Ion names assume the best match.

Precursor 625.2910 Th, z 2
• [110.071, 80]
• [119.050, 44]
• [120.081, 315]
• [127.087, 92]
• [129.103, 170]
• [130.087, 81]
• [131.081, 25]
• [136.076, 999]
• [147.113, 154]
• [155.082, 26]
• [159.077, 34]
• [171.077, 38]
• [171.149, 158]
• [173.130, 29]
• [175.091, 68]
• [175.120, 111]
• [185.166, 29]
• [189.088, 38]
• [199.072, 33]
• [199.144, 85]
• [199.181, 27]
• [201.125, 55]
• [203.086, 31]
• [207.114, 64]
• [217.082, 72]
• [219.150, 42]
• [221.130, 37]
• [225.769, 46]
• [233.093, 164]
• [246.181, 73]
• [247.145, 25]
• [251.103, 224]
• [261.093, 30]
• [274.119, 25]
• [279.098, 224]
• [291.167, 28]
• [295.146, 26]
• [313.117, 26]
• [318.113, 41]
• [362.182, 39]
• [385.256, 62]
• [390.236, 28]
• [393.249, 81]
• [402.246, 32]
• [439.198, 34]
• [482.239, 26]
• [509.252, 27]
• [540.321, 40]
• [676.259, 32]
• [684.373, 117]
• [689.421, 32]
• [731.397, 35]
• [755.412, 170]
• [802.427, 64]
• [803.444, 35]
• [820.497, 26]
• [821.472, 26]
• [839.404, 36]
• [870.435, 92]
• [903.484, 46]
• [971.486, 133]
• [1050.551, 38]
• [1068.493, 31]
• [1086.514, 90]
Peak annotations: y1 at 147.11; y2 at 246.18; y3 at 393.25; y4 at 540.32; y6 at 684.37; y7 at 755.41; y8 at 870.44; y9 at 971.49; y10 at 1086.51; b2 at 279.10; y1-H2O at 129.10; y1-NH3 at 130.09; y10-H2O at 1068.49; a2 at 251.10; internal DT-CO at 189.09; internal DT-H2O at 199.07; internal DT at 217.08; internal FV-CO at 219.15; internal FV at 247.15; internal FF at 295.15; internal GSFF at 439.20; Imm-F at 120.08; Imm-Y at 136.08
Sequences that fit: {"YDTDAGSFFVK": "99%"}
PTMs: none
Precursor mass error: +0.9 ppm
Cleavages seen: 9 of 10

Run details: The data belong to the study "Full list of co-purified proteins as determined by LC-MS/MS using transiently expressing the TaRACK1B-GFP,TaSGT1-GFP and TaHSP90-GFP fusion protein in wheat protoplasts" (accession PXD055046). Material from Triticum aestivum was analysed. Conditions of this sample: material: protoplasts; genotype: transient expression of TaSGT1-GFP; treatment: bait TaSGT1-GFP; time: 16 h after transfection; extract: immunoprecipitation eluate. Enzyme used for proteolysis: trypsin. Fragmentation was carried out by HCD.